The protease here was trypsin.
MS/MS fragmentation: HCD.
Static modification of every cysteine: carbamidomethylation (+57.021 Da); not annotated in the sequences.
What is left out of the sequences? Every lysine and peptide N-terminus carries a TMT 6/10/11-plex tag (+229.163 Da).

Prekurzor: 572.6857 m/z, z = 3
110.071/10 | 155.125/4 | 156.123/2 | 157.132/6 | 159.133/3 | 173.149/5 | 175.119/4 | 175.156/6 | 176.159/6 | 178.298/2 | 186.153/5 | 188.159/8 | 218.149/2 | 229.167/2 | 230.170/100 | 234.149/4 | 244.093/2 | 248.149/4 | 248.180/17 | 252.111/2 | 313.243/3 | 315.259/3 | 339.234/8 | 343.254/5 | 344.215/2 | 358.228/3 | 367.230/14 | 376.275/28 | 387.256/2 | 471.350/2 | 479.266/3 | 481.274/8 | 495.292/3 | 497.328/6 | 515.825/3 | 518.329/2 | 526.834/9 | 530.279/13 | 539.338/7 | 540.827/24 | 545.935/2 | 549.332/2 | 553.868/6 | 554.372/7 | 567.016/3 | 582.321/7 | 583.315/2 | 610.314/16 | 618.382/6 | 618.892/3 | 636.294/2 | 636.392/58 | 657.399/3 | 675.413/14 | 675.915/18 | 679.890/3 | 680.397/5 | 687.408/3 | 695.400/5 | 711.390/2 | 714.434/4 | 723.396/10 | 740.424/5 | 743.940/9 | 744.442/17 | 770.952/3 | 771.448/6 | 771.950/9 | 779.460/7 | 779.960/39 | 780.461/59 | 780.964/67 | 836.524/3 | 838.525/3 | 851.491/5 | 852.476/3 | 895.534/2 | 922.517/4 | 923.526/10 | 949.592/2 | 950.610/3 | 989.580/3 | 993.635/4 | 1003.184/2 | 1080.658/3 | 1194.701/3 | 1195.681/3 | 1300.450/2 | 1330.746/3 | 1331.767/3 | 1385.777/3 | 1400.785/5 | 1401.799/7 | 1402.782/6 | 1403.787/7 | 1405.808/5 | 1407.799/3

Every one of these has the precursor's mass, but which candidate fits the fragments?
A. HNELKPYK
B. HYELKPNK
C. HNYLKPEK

A.

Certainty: 99%
Annotation: 376.275 = y1 +K, 539.338 = y2 +Y, 636.392 = y3 +P, 993.635 = y4 +K, 497.328 = y4++, 553.868 = y5++ +L, 618.382 = y6++ +E, 675.413 = y7++ +N, 367.230 = b1 +H, 481.274 = b2 +N, 610.314 = b3 +E, 723.396 = b4 +L, 1080.658 = b5 +K, 540.827 = b5++, 339.234 = a1, 582.321 = a3, 695.400 = a4, 567.016 = p-NH3+++, 714.434 = int NELK, 110.071 = immonium H, 230.170 = whole tag, 554.372 = y5++ 13C, 675.915 = y7++ 13C